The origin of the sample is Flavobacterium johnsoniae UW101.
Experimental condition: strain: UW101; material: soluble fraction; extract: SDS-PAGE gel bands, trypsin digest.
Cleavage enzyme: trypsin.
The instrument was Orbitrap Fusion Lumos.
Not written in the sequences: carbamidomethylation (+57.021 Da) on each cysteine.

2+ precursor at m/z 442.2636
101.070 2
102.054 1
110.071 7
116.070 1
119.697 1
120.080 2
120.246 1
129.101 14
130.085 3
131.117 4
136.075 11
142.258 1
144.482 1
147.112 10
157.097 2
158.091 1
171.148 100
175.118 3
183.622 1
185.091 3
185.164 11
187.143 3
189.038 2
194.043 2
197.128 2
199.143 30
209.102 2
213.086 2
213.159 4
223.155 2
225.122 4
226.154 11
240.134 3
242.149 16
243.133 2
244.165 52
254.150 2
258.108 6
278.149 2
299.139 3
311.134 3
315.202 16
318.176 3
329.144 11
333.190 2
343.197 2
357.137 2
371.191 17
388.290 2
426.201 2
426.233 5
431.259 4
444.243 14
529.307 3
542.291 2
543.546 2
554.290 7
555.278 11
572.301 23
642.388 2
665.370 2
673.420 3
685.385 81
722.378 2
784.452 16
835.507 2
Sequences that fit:
#1 VVIQEAPK (99%)
Elemental formula: C40H70N10O12
Share of listed intensity explained: 81%
Cleavages seen: 7 of 7
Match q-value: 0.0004
From protein: alpha-L-rhamnosidase (Fjoh_4085, A5FCH3)
Location: 343-350
Protein's organism: Flavobacterium johnsoniae
Labelled peaks: imm(Q) 101.070 | imm(E) 102.054 | y1-H2O+ 129.101 | y1-NH3+ 130.085 | y1+ 147.112 | a2+ 171.148 | internal VI-CO 185.164 | b2+ 199.143 | internal VI 213.159 | y2-H2O+ 226.154 | internal IQ 242.149 | y2+ 244.165 | internal QE 258.108 | internal QEA-H2O 311.134 | y3+ 315.202 | internal QEA 329.144 | y6++ 343.197 | internal IQE 371.191 | y4-H2O+ 426.233 | y4+ 444.243 | y5-H2O+ 554.290 | y5-NH3+ 555.278 | y5+ 572.301 | y6+ 685.385 | y7+ 784.452